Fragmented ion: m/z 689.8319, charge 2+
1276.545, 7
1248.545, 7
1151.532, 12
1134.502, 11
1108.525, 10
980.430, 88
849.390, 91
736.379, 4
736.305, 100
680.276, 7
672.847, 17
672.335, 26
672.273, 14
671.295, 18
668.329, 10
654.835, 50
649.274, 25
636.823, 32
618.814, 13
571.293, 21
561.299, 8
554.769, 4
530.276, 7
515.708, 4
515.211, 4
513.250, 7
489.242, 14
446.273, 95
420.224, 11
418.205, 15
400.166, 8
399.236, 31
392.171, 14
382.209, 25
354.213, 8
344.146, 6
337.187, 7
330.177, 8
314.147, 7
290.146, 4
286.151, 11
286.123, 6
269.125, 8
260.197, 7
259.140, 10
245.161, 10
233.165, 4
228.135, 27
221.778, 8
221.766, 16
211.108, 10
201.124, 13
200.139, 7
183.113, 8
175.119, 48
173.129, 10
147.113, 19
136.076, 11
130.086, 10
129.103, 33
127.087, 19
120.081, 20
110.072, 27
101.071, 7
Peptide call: [Carbamyl]-INKMLSC[Carbamidomethyl]AGADR - uncertain, 55% or INK[Carbamyl]MLSC[Carbamidomethyl]AGADR - uncertain, 40%
Positional isomers that this scan does not fully resolve.
Peak identities, taking the likeliest candidate:
y1 +R 175.119
y2 +D 290.146
y4 +GA 418.205
y5 +A 489.242
y6 +C[Carbamidomethyl] 649.274
y7 +S 736.305
y8 +L 849.390
y9 +M 980.430
y10 +K 1108.525
y10++ 554.769
b3 +[Carbamyl]-INK 399.236
b4 +M 530.276
b3-NH3 382.209
b4-NH3 513.250
a1 129.103
int LS-CO 173.129
int LS-H2O 183.113
int LS 201.124

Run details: Species sampled: Homo sapiens. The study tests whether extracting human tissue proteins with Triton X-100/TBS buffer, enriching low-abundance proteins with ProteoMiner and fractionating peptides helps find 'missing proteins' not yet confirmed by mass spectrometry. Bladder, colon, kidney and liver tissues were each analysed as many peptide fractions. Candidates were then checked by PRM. Conditions of this sample: material: kidney tissue; method: LC-MS/MS, Q Exactive HF. The enzyme used for digestion was trypsin. Peptides were fragmented with HCD.